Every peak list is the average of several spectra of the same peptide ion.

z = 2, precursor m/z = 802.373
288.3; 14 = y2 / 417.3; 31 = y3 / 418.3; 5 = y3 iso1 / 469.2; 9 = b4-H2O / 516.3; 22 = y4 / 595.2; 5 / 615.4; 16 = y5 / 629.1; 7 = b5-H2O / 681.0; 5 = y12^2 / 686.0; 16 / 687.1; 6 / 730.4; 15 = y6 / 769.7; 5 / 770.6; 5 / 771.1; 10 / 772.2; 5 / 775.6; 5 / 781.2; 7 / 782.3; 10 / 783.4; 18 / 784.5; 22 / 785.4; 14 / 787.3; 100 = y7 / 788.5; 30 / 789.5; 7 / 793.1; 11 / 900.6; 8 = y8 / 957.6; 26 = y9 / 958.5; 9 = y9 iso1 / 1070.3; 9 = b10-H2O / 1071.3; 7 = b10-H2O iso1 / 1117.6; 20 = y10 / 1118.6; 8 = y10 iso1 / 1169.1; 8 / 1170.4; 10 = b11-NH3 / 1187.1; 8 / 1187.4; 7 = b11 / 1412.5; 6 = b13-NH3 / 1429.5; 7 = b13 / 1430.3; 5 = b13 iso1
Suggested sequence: ENNEC(+57.02)GIGDVVEIR (0.99)
Chemical formula: C64H106N20O26S
Intensity explained: 65%
Bonds covered: 11 of 13
From protein: Small ribosomal subunit protein uS17 (rpsQ, P0AG63)
Location: 49-62
Species: Escherichia coli
Residues the ladder does not order: E1-N2, N3-E4

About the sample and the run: Taxonomy: Escherichia coli. How were the ions fragmented? By CID. The fragment scans are low resolution (about ±0.5 m/z).